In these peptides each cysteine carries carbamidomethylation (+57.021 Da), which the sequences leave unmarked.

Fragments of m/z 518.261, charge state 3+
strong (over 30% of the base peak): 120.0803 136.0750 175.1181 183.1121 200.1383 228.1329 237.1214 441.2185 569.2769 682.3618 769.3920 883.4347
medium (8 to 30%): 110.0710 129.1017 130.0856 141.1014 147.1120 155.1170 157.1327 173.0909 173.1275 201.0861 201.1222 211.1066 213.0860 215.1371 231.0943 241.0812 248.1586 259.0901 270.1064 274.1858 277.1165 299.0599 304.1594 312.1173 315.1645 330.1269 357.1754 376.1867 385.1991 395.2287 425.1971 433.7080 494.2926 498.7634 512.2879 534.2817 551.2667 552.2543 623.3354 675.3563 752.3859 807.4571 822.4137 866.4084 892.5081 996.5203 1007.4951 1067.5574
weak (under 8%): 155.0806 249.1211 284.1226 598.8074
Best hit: NLEEALNSLQHER
P(correct): 99%
PTMs: none
Monoisotopic mass: 1551.7641 Da
Backbone bonds with an ion: 11 of 12
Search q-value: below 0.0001
Source protein: BICD (MEDL_60630, A0A8S3V3Q7)
Position in protein: 231-243
Neutral mass: 1551.761 Da
Residues the ladder does not order: N1-L2
Explained peaks: 110.0710 = imm. H, 173.0909 = int EA-CO, 173.1275 = int SL-CO, 175.1181 = y1, 183.1121 = int SL-H2O, 200.1383 = a2, 201.0861 = int EA, 201.1222 = int SL, 211.1066 = b2-NH3, 228.1329 = b2, 231.0943 = int EE-CO, 241.0812 = int EE-H2O, 259.0901 = int EE, 304.1594 = y2, 312.1173 = int EEA-H2O, 315.1645 = int LNS, 330.1269 = int EEA, 357.1754 = b3, 385.1991 = y6++, 433.7080 = y7-NH3++, 441.2185 = y3, 498.7634 = y8++, 534.2817 = y9++, 551.2667 = y4-H2O, 552.2543 = y4-NH3, 569.2769 = y4, 598.8074 = y10++, 682.3618 = y5, 769.3920 = y6, 866.4084 = y7-NH3, 883.4347 = y7, 996.5203 = y8, 1067.5574 = y9

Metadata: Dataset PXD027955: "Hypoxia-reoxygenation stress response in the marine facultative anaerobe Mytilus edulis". Sample from Mytilus edulis. The sample: material: digestive gland mitochondria; extract: phosphoprotein enrichment; treatment: hypoxia-reoxygenation (10 min anoxia, 15 min reoxygenation). Protease for the digest: trypsin. MS used: Q Exactive.